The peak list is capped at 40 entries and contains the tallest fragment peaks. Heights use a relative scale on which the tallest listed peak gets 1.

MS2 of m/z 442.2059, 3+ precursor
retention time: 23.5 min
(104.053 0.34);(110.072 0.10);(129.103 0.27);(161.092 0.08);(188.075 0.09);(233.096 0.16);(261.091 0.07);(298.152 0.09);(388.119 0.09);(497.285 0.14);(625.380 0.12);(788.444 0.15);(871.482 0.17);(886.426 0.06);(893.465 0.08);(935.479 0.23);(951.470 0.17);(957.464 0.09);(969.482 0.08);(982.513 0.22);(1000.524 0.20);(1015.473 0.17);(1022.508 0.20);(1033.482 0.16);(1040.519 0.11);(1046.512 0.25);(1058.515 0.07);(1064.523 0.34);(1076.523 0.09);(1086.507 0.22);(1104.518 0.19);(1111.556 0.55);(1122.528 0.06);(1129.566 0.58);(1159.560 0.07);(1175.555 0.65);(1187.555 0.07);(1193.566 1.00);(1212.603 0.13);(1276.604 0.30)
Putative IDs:
- MEEM[Oxidation]YKKAHAA (confidence 98%)
PTMs: oxidation on M4
Theoretical neutral mass: 1323.5951 Da
Mass error: +0.5 ppm
Intensity explained: 57%
Protein: Large ribosomal subunit protein uL18 (RPL5, P46777)
Neutral mass: 1323.596 Da
Matched peaks: [(1193.566, "y_10"), (1175.555, "y_10-H2O"), (1129.566, "y_10-CH4SO"), (1064.523, "y_9"), (104.053, "imm. M"), (1046.512, "y_9-H2O"), (935.479, "y_8"), (1000.524, "y_9-CH4SO"), (871.482, "y_8-CH4SO"), (233.096, "a_2"), (788.444, "y_7"), (497.285, "y_5"), (625.380, "y_6"), (110.072, "imm. H"), (298.152, "y_3"), (161.092, "y_2"), (261.091, "b_2")]

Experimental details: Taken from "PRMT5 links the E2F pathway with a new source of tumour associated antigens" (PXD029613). The sample was sourced from Homo sapiens. Sample conditions: strain: HCT116; material: colon cancer cells. Data were acquired on peptides that had not been treated with a protease. Instrument: Orbitrap Fusion Lumos.